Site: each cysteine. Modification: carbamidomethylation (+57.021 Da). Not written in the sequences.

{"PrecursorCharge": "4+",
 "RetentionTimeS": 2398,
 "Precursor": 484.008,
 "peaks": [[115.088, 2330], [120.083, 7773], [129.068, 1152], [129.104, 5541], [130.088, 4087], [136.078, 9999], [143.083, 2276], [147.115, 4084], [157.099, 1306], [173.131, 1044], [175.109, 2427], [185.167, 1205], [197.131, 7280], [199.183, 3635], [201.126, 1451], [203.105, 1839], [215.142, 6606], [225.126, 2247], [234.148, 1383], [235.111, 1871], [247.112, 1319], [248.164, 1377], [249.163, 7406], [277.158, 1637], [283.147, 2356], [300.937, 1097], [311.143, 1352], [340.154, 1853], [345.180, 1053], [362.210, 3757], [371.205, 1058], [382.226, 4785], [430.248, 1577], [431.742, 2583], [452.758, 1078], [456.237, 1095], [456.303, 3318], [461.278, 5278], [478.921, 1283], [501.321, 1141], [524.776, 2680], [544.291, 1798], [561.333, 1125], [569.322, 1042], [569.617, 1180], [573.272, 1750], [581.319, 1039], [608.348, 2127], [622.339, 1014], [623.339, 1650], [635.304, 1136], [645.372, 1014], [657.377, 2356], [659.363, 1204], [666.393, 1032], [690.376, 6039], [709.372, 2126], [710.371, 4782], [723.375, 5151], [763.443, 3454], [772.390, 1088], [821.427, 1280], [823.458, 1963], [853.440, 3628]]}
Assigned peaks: y(1) +K (147.115), y(7) (821.427), y(14)++ (772.390), y(15)+++ +Y (569.617), y(1)-H2O (129.104), y(1)-NH3 (130.088), a(2) (199.183), immonium F (120.083), immonium Y (136.078)
Proposed sequence: LIYGDKDGHIEFVQNGK, very likely, 90%
Modified residues: none
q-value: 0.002
Measured neutral mass: 1932.003 Da

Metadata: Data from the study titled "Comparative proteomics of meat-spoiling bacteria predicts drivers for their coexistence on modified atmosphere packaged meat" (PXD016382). The sample: material: bacterial cells; medium: meat simulation medium; time: exponential growth phase. Proteins were digested with trypsin. MS/MS on Q Exactive HF-X, fragmentation by HCD.